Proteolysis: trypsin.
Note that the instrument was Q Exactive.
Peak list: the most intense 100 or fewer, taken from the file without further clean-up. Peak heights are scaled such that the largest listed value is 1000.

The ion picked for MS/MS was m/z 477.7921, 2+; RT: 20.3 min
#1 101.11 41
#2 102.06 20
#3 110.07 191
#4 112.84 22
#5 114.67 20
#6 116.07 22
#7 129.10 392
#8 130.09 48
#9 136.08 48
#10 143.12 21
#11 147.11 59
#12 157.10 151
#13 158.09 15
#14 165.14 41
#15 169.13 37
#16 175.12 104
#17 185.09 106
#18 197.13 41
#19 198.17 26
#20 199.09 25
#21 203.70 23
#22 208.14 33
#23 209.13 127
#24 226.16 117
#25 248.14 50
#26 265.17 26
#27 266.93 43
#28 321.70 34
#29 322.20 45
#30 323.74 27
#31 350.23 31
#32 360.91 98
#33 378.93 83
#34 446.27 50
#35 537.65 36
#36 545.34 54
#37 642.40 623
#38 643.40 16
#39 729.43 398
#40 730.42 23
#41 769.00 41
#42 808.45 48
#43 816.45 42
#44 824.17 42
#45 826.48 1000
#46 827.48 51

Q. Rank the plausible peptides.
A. KPSPVTGIR
Confidence: 99%
Close rivals: none in contention

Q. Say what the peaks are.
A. 826.48 is y8, 642.40 is y6, 729.43 is y7, 157.10 is PS-CO internal, 209.13 is b2-NH3, 226.16 is b2, 185.09 is PS internal, 175.12 is y1, 545.34 is y5, 827.48 is y8 M+1, 446.27 is y4, 101.11 is a1, 197.13 is PV internal, 169.13 is PV-CO internal, 321.70 is y6(2+), 208.14 is b2-H2O, 643.40 is y6 M+1, 158.09 is y1-NH3

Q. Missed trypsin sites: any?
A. None present.

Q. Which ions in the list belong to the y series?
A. y1, y4, y5, y6, y7 and y8.

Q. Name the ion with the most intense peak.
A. The peak at m/z 826.48 is y8: the last 8 residues (PSPVTGIR), charge 1+.